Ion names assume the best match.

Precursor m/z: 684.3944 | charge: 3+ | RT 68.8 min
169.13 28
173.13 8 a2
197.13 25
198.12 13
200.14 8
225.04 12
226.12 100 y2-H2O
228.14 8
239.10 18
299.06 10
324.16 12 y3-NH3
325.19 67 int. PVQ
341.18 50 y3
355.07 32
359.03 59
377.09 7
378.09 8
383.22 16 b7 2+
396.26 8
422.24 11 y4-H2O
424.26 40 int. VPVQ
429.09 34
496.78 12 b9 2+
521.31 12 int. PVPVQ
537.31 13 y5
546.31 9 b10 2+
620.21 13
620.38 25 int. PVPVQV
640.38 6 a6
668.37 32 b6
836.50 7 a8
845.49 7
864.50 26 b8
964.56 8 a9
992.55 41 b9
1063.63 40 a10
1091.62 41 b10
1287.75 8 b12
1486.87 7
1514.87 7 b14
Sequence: TVDRPVPVQVPVQVPVPQP
Match confidence: 90%
Not ruled out: nothing close
Modifications: none
Mass error: +1.9 ppm
Intensity explained: 67%
Bonds covered: 8 of 18
Neutral mass: 2050.161 Da
Order not fixed by the main ion series: T1-V6, P11-V12, Q13-V14, P15-V16, P17-P19

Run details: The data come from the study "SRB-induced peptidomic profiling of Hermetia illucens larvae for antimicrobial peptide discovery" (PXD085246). This one is from Hermetia illucens. Sample conditions: material: whole larvae; time: fifth-instar larvae, 24 h after challenge; treatment: untreated control; extract: 8 M urea lysate, ultrafiltration filtrate (peptides). The peptides were measured without protease digestion. The spectra come from Q Exactive HF-X, and fragmentation was by HCD.